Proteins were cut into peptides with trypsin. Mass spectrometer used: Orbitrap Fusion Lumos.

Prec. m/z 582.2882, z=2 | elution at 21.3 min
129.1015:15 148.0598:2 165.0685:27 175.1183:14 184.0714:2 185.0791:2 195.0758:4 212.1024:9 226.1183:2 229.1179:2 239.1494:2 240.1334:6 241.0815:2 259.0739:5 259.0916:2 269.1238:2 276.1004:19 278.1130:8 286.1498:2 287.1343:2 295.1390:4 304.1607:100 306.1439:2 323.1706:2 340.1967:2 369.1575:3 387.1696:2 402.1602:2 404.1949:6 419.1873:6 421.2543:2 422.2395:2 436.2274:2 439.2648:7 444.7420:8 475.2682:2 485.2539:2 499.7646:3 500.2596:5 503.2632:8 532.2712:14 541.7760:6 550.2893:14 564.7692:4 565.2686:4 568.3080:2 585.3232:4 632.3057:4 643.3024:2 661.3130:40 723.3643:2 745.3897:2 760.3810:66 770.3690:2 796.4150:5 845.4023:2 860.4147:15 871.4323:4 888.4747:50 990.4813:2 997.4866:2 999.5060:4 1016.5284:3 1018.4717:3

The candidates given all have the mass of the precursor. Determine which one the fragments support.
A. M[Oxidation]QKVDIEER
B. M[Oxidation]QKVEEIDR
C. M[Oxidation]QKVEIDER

C, M[Oxidation]QKVEIDER.

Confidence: confident
Fragment matches: {"175.1183": "y(1)+", "304.1607": "y(2)+", "419.1873": "y(3)+", "532.2712": "y(4)+", "661.3130": "y(5)+", "760.3810": "y(6)+", "888.4747": "y(7)+", "444.7420": "y(7)++", "1016.5284": "y(8)+", "276.1004": "b(2)+", "404.1949": "b(3)+", "503.2632": "b(4)+", "632.3057": "b(5)+", "745.3897": "b(6)+", "860.4147": "b(7)+", "286.1498": "y(2)-H2O+", "287.1343": "y(2)-NH3+", "402.1602": "y(3)-NH3+", "643.3024": "y(5)-H2O+", "436.2274": "y(7)-NH3++", "999.5060": "y(8)-NH3+", "499.7646": "y(8)-H2O++", "500.2596": "y(8)-NH3++", "212.1024": "b(2)-CH4SO+", "259.0739": "b(2)-NH3+", "340.1967": "b(3)-CH4SO+", "387.1696": "b(3)-NH3+", "439.2648": "b(4)-CH4SO+", "485.2539": "b(4)-H2O+", "568.3080": "b(5)-CH4SO+", "796.4150": "b(7)-CH4SO+", "475.2682": "a(4)+", "550.2893": "prec-CH4SO++", "229.1179": "internal VE"}